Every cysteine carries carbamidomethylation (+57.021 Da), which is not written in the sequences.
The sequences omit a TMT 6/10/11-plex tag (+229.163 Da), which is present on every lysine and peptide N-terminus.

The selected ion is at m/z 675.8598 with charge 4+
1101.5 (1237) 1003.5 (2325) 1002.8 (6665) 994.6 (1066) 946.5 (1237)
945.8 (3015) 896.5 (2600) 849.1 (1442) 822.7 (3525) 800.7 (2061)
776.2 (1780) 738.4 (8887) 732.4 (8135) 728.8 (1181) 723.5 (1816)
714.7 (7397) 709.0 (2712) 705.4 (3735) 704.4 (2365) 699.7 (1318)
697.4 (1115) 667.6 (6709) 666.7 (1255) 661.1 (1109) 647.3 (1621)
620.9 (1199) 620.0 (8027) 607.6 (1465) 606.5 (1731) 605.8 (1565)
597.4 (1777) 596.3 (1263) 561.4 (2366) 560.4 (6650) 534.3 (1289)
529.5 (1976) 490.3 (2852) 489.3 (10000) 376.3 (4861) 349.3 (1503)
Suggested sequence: GCSLGPWNHIYEFVNHAIK (99%)
Modifications: only the fixed ones
Mass error: +2.0 ppm
Share of listed intensity explained: 62%
Residues whose order the peaks leave open: G1-S3, P6-N8, I10-E12, F13-V14
Annotated peaks: 349.3 is y4^2 | 376.3 is y1 | 489.3 is y2 | 490.3 is y2 iso1 | 529.5 is y7^2 | 534.3 is b3 | 560.4 is y3 | 561.4 is y3 iso1 | 620.0 is b9^2 | 647.3 is b4 | 697.4 is y4 | 704.4 is b5 | 714.7 is b16^3 | 738.4 is b17^3 | 800.7 is y11^2 | 822.7 is b12^2 | 945.8 is b14^2 | 1002.8 is b15^2 | 1101.5 is b8

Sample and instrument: The sample material stems from Homo sapiens. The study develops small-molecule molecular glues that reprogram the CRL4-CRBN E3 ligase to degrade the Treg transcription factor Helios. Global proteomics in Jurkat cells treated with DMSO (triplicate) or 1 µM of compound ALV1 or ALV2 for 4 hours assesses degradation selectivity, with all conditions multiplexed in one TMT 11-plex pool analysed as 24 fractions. Sample details: run type: fraction series; strain: Jurkat; material: cells; health: T-cell acute lymphoblastic leukemia cell line; time: 4 hours; tmt channels: vehicle (DMSO) x3, ALV1 1 µM, ALV2 1 µM; fraction: 2. Digestion was done with trypsin. Instrument = Orbitrap Fusion Lumos; fragmentation = CID. Fragments were measured at unit resolution, so match them within 0.5 m/z.